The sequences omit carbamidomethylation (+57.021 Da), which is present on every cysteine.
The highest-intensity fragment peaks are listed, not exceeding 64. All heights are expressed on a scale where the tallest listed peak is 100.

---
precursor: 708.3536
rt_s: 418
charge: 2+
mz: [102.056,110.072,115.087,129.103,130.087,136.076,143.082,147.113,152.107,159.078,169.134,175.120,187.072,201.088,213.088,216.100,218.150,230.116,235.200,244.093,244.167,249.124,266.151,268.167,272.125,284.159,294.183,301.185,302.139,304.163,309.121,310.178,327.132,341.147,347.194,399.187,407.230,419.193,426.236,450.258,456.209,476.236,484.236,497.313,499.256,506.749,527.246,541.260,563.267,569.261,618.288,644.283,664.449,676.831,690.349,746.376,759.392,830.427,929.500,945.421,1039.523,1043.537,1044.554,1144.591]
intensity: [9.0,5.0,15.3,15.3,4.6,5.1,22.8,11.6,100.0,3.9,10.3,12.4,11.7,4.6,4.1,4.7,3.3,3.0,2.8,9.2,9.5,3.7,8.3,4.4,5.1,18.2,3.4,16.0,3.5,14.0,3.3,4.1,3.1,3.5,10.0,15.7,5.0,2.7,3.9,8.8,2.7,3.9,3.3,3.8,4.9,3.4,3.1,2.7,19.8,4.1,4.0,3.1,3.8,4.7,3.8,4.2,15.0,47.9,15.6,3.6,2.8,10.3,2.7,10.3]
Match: AAETNVAK(cr)SEAEK, 99%
Molecular formula: C59H98N16O24
Calculated mass: 1414.6940 Da
Precursor error: -0.9 ppm
Explained intensity: 37%
Cleavages seen: 10 of 12
From protein: Galactofuranose-binding protein YtfQ (ytfQ, P39325)
Residues: 39-51
Species: Escherichia coli
Order not fixed by the main ion series: A11-E12
What each peak is: [(147.113, "y1"), (347.194, "y3"), (476.236, "y4"), (563.267, "y5"), (759.392, "y6"), (830.427, "y7"), (929.500, "y8"), (1043.537, "y9"), (1144.591, "y10"), (143.082, "b2"), (272.125, "b3"), (129.103, "y1-H2O"), (130.087, "y1-NH3"), (569.261, "b6-NH3"), (115.087, "a2"), (102.056, "immonium E")]

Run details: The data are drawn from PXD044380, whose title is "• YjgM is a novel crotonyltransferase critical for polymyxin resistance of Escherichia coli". The sample material stems from Escherichia coli. The sample: material: whole-cell protein; genotype: wild type; extract: crotonyl-lysine peptide enrichment. Peptides were generated by digestion with trypsin. Which instrument and fragmentation? Q Exactive and HCD.